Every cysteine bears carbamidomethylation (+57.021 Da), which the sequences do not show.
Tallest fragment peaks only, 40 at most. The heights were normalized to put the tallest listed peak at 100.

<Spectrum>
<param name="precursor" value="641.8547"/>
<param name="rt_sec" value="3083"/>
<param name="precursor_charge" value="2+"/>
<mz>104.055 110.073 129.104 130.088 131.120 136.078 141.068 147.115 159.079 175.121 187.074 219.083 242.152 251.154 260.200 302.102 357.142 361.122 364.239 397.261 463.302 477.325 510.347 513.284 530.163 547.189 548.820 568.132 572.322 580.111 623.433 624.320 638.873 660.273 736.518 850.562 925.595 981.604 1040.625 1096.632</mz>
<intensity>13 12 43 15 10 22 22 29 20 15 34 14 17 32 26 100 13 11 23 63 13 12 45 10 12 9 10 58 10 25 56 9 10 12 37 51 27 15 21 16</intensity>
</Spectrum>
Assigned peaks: 302.10 = b3, 397.26 = y3, 623.43 = y5, 850.56 = y7, 510.35 = y4, 129.10 = y1-H2O, 736.52 = y6, 187.07 = b2, 251.15 = int(IH), 147.12 = y1, 260.20 = y2, 364.24 = int(LIH), 159.08 = a2, 1096.63 = y9, 981.60 = y8, 130.09 = y1-NH3, 104.06 = immonium M, 477.33 = int(LLIH), 110.07 = immonium H, 530.16 = b5-NH3, 660.27 = b6, 361.12 = int(DMN), 548.82 = y9++, 547.19 = b5
Possible sequences:
  ADDMNLLIHLK	very strong, 99%
Modifications: none; Molecular formula: C56H95N15O17S; Calculated mass: 1281.6751 Da; Bonds covered: 9 of 10; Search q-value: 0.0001; Order not shown by the fragments: A1-D2

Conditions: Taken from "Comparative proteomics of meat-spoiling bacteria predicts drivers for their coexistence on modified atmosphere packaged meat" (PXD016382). Sample conditions: material: bacterial cells; medium: meat simulation medium; time: exponential growth phase. Proteins were subjected to digestion with trypsin. Acquired on Q Exactive HF-X with HCD.